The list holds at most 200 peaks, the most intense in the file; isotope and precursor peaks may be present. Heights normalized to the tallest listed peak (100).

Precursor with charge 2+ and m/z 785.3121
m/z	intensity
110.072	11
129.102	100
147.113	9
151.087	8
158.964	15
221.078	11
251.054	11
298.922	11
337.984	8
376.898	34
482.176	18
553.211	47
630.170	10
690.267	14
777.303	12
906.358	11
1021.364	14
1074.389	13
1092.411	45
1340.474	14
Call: KTC[+45.9877]VADESHAGC[+45.9877]EK
Chance of being right: 99%
PTMs: methylthio (MMTS) blocking on C3 and methylthio (MMTS) blocking on C12
Precursor mass error: +0.3 ppm
Bonds covered: 8 of 13
Source protein: Albumin (ALB, P02769)
Neutral mass: 1568.610 Da
Annotated peaks: 110.072 Imm-H; 129.102 y1-H2O; 147.113 y1; 251.054 TC[+45.9877] internal; 482.176 y4; 553.211 y5; 690.267 y6; 777.303 y7; 1021.364 y9; 1074.389 y10-H2O; 1092.411 y10; 1340.474 y12

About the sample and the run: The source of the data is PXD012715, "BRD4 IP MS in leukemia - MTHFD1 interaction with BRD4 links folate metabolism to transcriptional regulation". This sample is of Homo sapiens origin. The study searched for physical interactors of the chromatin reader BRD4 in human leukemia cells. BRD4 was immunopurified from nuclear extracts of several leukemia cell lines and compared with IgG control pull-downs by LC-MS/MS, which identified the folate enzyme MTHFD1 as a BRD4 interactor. The sample: material: nuclear extract of leukemia cells; treatment: anti-BRD4 pull-down; extract: BRD4 immunopurification, on-bead digest. The digesting enzyme was trypsin. Spectra were recorded on Q Exactive using HCD fragmentation.